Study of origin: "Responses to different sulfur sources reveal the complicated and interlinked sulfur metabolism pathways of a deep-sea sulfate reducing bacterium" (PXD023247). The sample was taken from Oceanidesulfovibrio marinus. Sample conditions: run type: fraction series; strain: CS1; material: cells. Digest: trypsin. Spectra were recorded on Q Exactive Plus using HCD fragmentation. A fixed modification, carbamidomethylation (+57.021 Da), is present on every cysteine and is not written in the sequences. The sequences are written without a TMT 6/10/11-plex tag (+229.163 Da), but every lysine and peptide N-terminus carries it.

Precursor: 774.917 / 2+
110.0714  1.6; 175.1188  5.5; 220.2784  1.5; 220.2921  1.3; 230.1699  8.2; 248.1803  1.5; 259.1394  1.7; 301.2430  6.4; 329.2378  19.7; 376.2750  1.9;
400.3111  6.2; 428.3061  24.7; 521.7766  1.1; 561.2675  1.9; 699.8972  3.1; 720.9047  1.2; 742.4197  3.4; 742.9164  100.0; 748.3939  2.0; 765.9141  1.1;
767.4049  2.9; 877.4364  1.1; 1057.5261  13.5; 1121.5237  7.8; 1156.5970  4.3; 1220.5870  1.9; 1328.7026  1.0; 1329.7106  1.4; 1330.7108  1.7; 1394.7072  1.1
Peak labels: {"175.1188": "y1+", "748.3939": "y8+", "877.4364": "y9+", "1121.5237": "y11+", "561.2675": "y11++", "1220.5870": "y12+", "329.2378": "b1+", "428.3061": "b2+", "259.1394": "y2-NH3+", "1057.5261": "y11-CH4SO+", "1156.5970": "y12-CH4SO+", "301.2430": "a1+", "400.3111": "a2+", "742.9164": "precursor-CH4SO++", "765.9141": "precursor-H2O++", "230.1699": "cleaved tag"}
What it could be:
- VVPM(ox)ESTAAAATR	high
PTMs: oxidation on M4 | Formula: C62[13C]4H114N17[15N]O22S | Backbone bonds with an ion: 5 of 12 | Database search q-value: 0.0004 | Neutral mass: 1547.819 Da